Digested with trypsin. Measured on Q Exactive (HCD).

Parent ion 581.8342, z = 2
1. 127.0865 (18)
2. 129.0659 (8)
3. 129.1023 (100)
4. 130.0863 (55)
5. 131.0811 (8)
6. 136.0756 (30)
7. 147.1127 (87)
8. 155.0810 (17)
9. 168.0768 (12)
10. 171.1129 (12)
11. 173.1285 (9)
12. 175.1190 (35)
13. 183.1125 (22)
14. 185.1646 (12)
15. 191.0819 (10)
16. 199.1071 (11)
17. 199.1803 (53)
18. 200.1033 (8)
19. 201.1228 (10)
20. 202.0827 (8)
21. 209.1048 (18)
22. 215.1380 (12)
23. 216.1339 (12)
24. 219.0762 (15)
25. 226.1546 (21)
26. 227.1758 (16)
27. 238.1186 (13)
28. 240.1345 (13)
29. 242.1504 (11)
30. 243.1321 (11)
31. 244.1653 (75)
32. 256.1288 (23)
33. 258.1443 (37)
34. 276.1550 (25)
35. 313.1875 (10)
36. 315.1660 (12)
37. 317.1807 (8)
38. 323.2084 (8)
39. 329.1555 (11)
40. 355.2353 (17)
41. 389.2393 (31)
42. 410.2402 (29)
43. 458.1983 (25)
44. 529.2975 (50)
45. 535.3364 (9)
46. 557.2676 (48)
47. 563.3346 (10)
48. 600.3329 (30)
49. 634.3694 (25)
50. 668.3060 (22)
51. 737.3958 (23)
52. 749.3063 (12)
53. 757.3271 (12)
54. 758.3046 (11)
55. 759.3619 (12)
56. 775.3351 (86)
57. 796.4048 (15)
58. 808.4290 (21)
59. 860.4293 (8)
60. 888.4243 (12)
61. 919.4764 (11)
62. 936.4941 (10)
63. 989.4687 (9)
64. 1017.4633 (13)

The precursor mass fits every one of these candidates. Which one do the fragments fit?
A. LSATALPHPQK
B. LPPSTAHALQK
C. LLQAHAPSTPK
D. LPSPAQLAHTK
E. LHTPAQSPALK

C: LLQAHAPSTPK.

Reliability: confident
Peak annotations: {"129.1023": "y1-H2O", "130.0863": "y1-NH3", "147.1127": "y1", "199.1803": "a2", "226.1546": "y2-H2O", "227.1758": "b2", "238.1186": "internal APS-H2O", "244.1653": "y2", "256.1288": "internal APS", "313.1875": "internal LQA", "355.2353": "b3", "529.2975": "y5", "535.3364": "a5", "563.3346": "b5", "600.3329": "y6", "634.3694": "b6", "737.3958": "y7", "808.4290": "y8", "919.4764": "y9-NH3", "936.4941": "y9"}